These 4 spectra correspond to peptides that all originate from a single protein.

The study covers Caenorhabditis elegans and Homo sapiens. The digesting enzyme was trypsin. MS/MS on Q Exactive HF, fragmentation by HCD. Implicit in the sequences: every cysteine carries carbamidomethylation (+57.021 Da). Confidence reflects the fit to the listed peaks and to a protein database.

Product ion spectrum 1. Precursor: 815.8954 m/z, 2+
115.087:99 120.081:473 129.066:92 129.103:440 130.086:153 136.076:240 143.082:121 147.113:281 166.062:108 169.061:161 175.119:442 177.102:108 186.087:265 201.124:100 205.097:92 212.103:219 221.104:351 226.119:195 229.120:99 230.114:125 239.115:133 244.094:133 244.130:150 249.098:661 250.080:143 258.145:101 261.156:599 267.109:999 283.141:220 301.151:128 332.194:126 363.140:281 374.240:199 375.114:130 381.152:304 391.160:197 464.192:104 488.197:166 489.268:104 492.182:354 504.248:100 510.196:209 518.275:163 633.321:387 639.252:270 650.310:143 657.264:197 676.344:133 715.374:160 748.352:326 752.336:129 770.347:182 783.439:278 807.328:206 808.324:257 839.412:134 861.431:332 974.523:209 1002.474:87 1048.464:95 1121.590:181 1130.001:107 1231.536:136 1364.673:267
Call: EHNEFIIDGSDINK
P(correct): 90%
Annotation: b2 at 267.109, b2-H2O at 249.098, y2 at 261.156, immonium F at 120.081, y1-H2O at 129.103, y6 at 633.321, b4-H2O at 492.182, y8 at 861.431, y7 at 748.352, b3 at 381.152, y1 at 147.113, b3-H2O at 363.140, b5-H2O at 639.252, y12 at 1364.673, y9 at 974.523, b4 at 510.196, y3 at 374.240, internal NEF at 391.160, b5 at 657.264, b6 at 770.347, y10 at 1121.590, y1-NH3 at 130.086, y2-NH3 at 244.130, internal NE at 244.094, a2 at 239.115, internal DGSD at 375.114, b6-H2O at 752.336, y4 at 489.268, internal NEFI at 504.248, internal ID-CO at 201.124, internal ID at 229.120

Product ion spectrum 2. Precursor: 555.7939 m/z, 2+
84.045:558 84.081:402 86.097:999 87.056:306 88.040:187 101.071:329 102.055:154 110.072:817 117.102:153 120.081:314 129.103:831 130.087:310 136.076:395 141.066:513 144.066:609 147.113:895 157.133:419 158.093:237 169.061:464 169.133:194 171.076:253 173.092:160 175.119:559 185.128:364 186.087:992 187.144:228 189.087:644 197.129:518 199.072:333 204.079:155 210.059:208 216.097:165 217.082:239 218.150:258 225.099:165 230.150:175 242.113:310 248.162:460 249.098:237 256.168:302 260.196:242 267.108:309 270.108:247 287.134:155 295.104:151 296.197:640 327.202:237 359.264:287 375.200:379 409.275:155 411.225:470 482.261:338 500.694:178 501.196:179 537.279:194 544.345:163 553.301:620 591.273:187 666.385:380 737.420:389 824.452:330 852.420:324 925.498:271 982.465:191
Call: ANTSAIAAYTK
P(correct): 99%
Annotation: immonium L/I at 86.097, b2 at 186.087, y1 at 147.113, y1-H2O at 129.103, y5 at 553.301, y3 at 411.225, b2-NH3 at 169.061, y2 at 248.162, immonium K-NH3 at 84.081, immonium Y at 136.076, y7 at 737.420, y6 at 666.385, y4 at 482.261, y8 at 824.452, y1-NH3 at 130.087, immonium N at 87.056, internal AIA at 256.168, y9 at 925.498, b3-NH3 at 270.108, a2 at 158.093, internal AIAA at 327.202, y2-H2O at 230.150, b3 at 287.134

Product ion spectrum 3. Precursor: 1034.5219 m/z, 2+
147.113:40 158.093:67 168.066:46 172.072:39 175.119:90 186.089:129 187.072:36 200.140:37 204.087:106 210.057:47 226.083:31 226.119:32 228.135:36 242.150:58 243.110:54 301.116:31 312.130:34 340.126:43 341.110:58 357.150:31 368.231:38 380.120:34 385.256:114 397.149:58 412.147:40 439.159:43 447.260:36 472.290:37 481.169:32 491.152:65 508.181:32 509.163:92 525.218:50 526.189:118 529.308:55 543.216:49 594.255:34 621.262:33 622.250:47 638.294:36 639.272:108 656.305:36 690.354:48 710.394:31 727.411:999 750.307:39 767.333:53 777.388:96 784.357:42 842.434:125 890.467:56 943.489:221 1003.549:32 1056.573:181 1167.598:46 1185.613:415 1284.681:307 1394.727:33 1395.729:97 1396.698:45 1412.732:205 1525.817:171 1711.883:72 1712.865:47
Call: NAGNGELQVEITDPTGSPLR
P(correct): 99%
Annotation: y7 at 727.411, y11 at 1185.613, y12 at 1284.681, y9 at 943.489, y13 at 1412.732, y10 at 1056.573, y14 at 1525.817, b2 at 186.089, y8 at 842.434, b6-NH3 at 526.189, y3 at 385.256, b7-NH3 at 639.272, y13-NH3 at 1395.729, y1 at 175.119, y16 at 1711.883, a2 at 158.093, internal LQ at 242.150, b5-NH3 at 397.149, y5 at 529.308, b3 at 243.110, b8-NH3 at 767.333, b6 at 543.216, y11-H2O at 1167.598, b4-NH3 at 340.126, b8 at 784.357, internal GN at 172.072, y3-NH3 at 368.231, internal QV-CO at 200.140, y4 at 472.290, internal QV at 228.135, internal GE at 187.072, b7 at 656.305, b7-H2O at 638.294, y13-H2O at 1394.727, b3-NH3 at 226.083, b4 at 357.150, y7-NH3 at 710.394, internal NGE at 301.116

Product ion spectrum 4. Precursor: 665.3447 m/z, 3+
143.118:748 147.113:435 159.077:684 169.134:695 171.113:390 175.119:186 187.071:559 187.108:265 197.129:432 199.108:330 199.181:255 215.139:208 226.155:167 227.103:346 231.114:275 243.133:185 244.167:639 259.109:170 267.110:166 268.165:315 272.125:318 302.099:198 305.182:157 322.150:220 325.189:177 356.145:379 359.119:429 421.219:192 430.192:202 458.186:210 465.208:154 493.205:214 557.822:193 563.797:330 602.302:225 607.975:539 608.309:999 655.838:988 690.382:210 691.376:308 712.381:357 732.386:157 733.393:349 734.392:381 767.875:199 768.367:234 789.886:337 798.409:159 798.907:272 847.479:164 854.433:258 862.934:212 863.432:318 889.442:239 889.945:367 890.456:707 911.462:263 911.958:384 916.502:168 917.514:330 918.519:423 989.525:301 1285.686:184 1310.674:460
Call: DADGVIIPSHVAQLESGSAK
P(correct): 99%
Annotation: y13++ at 655.838, y9 at 890.456, a2 at 159.077, b2 at 187.071, y13 at 1310.674, y1 at 147.113, b4 at 359.119, y14++ at 712.381, y11++ at 563.797, internal DGV at 272.125, y10 at 989.525, internal PSH at 322.150, b5 at 458.186, a5 at 430.192, b3 at 302.099, internal PSHV at 421.219, y3 at 305.182

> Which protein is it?
Calponin-homology (CH) domain-containing protein (fln-2, D0VWL6, Caenorhabditis elegans).